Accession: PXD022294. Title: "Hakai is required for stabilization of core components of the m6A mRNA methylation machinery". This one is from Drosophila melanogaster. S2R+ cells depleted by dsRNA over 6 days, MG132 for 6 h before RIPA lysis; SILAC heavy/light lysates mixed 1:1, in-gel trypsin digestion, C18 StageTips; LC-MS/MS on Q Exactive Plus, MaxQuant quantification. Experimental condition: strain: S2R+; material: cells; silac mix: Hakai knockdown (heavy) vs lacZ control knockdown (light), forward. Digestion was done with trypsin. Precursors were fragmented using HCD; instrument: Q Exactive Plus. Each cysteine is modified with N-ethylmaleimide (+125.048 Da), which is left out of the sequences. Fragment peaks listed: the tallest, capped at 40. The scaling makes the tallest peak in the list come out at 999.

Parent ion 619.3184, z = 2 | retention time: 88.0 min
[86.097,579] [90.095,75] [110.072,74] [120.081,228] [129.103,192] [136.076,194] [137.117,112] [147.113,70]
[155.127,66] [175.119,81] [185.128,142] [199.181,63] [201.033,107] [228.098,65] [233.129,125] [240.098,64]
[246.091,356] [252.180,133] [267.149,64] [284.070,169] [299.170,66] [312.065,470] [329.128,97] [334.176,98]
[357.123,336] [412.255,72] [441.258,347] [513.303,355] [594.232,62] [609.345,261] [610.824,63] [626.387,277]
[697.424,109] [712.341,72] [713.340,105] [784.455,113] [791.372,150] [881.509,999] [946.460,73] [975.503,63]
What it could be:
1. CQPSAITLNR[Label:13C(6)15N(4)] (99%)
Mods: a heavy SILAC label on R10 | Calculated monoisotopic mass: 1236.6160 Da | Share of listed intensity explained: 50% | Cleavages seen: 8 of 9 | Source protein: Nuclear protein localization protein 4 homolog (Npl4, Q9VBP9) | Position in protein: 242-251 | Measured neutral mass: 1236.622 Da | Order not fixed by the main ion series: C1-Q2
What each peak is: imm L/I 86.097 | y1 185.128 | y2 299.170 | a2 329.128 | b2 357.123 | y3 412.255 | y8 2+ 441.258 | y4 513.303 | b5-H2O 594.232 | y5 626.387 | y6 697.424 | y7 784.455 | y8 881.509